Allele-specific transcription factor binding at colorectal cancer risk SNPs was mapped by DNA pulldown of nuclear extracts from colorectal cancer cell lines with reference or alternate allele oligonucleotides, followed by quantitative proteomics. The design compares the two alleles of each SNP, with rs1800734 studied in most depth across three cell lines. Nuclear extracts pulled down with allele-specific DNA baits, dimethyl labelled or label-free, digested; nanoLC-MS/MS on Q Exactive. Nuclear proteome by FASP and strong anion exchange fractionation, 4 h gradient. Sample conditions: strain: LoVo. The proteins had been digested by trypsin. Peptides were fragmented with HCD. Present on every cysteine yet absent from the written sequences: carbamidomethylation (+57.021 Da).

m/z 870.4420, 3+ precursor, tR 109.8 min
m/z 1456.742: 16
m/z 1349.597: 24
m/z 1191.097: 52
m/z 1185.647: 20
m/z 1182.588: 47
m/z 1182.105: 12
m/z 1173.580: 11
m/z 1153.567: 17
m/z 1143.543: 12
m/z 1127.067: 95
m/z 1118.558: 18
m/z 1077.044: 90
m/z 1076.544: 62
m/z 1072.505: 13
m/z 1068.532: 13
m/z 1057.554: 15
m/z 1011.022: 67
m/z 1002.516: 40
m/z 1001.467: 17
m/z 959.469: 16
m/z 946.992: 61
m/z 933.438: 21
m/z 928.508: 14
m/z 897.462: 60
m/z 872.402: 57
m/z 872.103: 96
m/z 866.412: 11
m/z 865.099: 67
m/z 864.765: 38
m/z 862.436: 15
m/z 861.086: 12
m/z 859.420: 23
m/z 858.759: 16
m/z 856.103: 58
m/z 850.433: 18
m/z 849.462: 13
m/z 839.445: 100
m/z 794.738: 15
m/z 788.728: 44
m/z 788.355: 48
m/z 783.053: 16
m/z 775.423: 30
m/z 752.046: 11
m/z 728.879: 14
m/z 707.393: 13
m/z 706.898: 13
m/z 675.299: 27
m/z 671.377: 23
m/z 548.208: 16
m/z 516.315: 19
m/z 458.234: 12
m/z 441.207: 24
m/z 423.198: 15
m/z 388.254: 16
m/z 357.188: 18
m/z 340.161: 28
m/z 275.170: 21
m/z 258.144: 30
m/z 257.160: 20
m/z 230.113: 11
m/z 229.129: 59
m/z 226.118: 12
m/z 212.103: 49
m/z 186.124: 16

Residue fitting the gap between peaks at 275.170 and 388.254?
The step is 113.084; leucine or isoleucine (L/I) has residue mass 113.084 and matches it.

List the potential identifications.
(carb)-GKQTMQVDEHARPQTTLEQLQK
Estimated probability: 99%

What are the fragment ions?
1127.067 [y19²⁺], 1077.044 [y18²⁺+i], 865.099 [prec-NH3³⁺+i], 1011.022 [y17²⁺], 1076.544 [y18²⁺], 946.992 [y16²⁺], 897.462 [y15²⁺], 229.129 [b2], 1191.097 [y20²⁺], 212.103 [b2-NH3], 1182.588 [y20-NH3²⁺], 1002.516 [y17-NH3²⁺], 864.765 [prec-NH3³⁺], 258.144 [y2-NH3], 775.423 [y13²⁺], 340.161 [b3-NH3], 441.207 [b4-NH3], 671.377 [y11²⁺], 275.170 [y2], 257.160 [y2-H2O], 1185.647 [y10], 516.315 [y4], 357.188 [b3], 1118.558 [y19-NH3²⁺], 388.254 [y3], 707.393 [y12²⁺+i], 706.898 [y12²⁺], 226.118 [internal PQ], 458.234 [b4], 230.113 [internal QT]

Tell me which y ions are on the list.
y2, y3, y4, y10, y11, y12, y13, y15, y16, y17, y18, y19 and y20.